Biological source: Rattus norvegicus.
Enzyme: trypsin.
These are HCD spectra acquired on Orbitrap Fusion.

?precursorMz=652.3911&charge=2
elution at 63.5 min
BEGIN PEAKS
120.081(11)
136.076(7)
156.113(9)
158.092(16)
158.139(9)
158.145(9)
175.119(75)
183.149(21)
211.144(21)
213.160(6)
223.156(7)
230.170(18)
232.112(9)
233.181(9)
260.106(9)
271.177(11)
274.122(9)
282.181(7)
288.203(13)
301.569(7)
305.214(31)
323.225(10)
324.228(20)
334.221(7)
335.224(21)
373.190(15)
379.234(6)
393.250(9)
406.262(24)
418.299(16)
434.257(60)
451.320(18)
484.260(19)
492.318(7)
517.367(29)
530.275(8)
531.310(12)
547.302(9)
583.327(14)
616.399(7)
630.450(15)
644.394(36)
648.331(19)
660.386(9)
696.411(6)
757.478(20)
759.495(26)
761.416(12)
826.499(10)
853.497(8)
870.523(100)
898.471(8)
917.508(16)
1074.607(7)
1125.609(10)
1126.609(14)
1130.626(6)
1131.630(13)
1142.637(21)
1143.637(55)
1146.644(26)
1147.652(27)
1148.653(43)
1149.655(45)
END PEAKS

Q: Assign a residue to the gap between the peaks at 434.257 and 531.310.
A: The gap equals 97.053 and corresponds to proline (P), which has a residue mass of 97.053.

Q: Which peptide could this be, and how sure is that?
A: [TMTpro]-EPILC[Carbamidomethyl]VLR
Reliability: 99%

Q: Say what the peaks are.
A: 158.092 -> y1-NH3, 175.119 -> y1, 271.177 -> y2-NH3, 288.203 -> y2, 305.214 -> intact tag, 324.228 -> internal-PIL, 373.190 -> internal-LC[Carbamidomethyl]V, 406.262 -> a1, 434.257 -> b1, 484.260 -> internal-PILC[Carbamidomethyl], 530.275 -> y4-NH3, 531.310 -> b2, 547.302 -> y4, 583.327 -> internal-PILC[Carbamidomethyl]V, 616.399 -> a3, 644.394 -> b3, 660.386 -> y5, 696.411 -> internal-PILC[Carbamidomethyl]VL, 757.478 -> b4, 853.497 -> y7-NH3, 870.523 -> y7, 917.508 -> b5

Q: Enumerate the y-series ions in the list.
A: y1, y2, y4, y5 and y7.

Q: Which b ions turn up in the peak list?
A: b1, b2, b3, b4 and b5.